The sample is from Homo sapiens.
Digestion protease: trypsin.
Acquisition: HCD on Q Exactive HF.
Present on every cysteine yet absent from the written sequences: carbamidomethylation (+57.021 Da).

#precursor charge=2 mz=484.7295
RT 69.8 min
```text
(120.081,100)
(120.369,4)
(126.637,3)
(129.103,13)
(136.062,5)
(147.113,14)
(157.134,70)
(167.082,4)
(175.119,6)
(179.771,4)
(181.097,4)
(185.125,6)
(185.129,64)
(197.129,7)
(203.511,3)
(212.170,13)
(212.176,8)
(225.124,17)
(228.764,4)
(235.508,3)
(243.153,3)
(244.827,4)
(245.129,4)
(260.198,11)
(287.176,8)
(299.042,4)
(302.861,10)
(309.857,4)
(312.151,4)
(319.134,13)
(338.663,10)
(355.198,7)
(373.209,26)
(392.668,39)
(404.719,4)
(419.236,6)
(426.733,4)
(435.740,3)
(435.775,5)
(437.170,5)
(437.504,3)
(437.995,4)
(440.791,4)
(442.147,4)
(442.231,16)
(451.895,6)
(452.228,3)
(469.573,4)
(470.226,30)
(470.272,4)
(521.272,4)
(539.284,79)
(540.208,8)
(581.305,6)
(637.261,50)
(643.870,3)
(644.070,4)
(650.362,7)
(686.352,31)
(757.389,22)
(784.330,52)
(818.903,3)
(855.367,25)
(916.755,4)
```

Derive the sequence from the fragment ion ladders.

For precursor m/z 484.7295 and charge 2+: neutral mass 967.444 Da.

With water plus a proton (19.018) as the starting point, the y ladder from the C-terminus reads:
y1 147.113: +128.095 = K
y3 373.209: +226.096 = tentatively E + P, order unknown
y4 540.208: +166.999 = S(+79.97)
y5 637.261: +97.053 = P
y6 784.330: +147.069 = F
y7 855.367: +71.037 = A
From the final y ion to the full peptide (MH+): 113.08 = L/I

These singly charged ions give only part of the sequence: LAFPS[+79.9663][gap 226.096]K. Mass does not tell L from I, so L stands for either.

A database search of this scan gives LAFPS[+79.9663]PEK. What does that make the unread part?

PE weighs 226.095, for the gap of 226.096.
Total: 967.442 Da calculated, 967.444 Da from the precursor.

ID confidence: 99%
Annotated peaks:
120.081	immonium F
539.284	y5-H3PO4
157.134	a2
185.129	b2
784.330	y6
637.261	y5
392.668	y6 2+
686.352	y6-H3PO4
373.209	y3
855.367	y7
757.389	y7-H3PO4
442.231	y4-H3PO4
147.113	y1
129.103	y1-H2O
319.134	y5 2+
540.208	y4
355.198	y3-H2O
245.129	internal-FP
435.740	precursor-H3PO4 2+